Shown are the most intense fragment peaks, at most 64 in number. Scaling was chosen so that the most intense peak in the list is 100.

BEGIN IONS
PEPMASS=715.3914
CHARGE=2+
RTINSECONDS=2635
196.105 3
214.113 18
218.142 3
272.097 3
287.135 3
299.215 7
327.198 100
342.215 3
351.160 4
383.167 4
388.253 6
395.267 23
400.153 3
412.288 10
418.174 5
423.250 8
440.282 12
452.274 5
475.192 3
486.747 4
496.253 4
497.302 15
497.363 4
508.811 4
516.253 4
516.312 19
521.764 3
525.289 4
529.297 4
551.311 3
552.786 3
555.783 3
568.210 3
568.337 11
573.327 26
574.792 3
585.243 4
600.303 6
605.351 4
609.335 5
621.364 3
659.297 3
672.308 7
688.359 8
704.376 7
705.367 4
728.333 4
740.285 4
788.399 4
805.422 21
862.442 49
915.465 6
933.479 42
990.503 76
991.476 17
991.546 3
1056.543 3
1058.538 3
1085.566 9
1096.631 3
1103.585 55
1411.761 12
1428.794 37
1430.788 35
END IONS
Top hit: [Carbamidomethyl]-VGIIGAGTMGQGIAK, 0.70; other, 0.30
Neutral mass: 1428.768 Da
Fragment annotation: y4 at 388.253, y5 at 516.312, y6 at 573.327, y7 at 704.376, y8 at 805.422, y9 at 862.442, y10 at 933.479, y11 at 990.503, y12 at 1103.585, b3 at 327.198, b4 at 440.282, b5 at 497.302, b6 at 568.337, y8-17 at 788.399, y10-18 at 915.465, y11-18^2+ at 486.747, y12-18 at 1085.566, b2-18 at 196.105, a4 at 412.288, int. GAGT at 287.135, int. TMGQ at 418.174

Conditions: The proteins underwent trypsin digestion.